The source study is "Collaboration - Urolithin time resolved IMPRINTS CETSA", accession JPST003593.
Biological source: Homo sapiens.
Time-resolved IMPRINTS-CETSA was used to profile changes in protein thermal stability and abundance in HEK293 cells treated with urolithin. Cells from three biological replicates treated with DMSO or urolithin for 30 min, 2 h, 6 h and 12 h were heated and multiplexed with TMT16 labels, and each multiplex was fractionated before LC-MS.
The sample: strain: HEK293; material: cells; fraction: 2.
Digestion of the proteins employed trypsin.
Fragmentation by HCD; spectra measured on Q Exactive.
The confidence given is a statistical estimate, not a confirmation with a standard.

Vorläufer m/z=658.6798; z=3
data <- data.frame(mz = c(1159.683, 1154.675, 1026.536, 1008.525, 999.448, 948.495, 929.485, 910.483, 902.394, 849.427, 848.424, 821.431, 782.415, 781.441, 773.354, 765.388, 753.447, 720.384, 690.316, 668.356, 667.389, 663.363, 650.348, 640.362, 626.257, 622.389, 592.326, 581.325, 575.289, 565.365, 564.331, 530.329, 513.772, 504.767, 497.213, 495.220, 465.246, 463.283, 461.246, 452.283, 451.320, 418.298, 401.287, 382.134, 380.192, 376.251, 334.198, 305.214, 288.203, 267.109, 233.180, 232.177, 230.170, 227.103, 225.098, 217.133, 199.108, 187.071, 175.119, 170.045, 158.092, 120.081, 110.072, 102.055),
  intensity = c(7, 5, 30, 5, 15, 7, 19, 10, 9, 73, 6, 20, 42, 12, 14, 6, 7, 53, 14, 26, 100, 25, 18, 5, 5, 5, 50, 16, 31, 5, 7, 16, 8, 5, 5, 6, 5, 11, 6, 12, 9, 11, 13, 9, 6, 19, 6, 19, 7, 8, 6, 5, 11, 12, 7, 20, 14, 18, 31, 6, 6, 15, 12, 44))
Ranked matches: {"(tmtpro)-ASEAGEVPFN(deam)HEILR": "99%"}
Modified residues: a TMTpro tag on the N-terminus and deamidation on N10; Elemental formula: C81[13C]7H137N21[15N]2O28; Explained intensity: 69%; Backbone bonds with an ion: 14 of 14; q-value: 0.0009; From protein: COP9 signalosome complex subunit 6 (COPS6, Q7L5N1); Species: Homo sapiens; Observed mass: 1973.018 Da; Order taken from the database: none
Peak identities: 102.055: immonium E | 110.072: immonium H | 120.081: immonium F | 158.092: y1-NH3 | 175.119: y1 | 187.071: GE internal | 267.109: HE internal | 288.203: y2 | 305.214: intact tag | 334.198: y5++ | 376.251: b1 | 380.192: HEI internal | 382.134: N(deam)HE internal | 401.287: y3 | 463.283: b2 | 465.246: y7++ | 495.220: N(deam)HEI internal | 497.213: PFN(deam)H internal | 504.767: y8-H2O++ | 513.772: y8++ | 530.329: y4 | 564.331: a3 | 592.326: b3 | 626.257: PFN(deam)HE internal | 663.363: b4 | 667.389: y5 | 720.384: b5 | 765.388: y6-NH3 | 782.415: y6 | 821.431: a6 | 849.427: b6 | 929.485: y7 | 948.495: b7 | 1008.525: y8-H2O | 1026.536: y8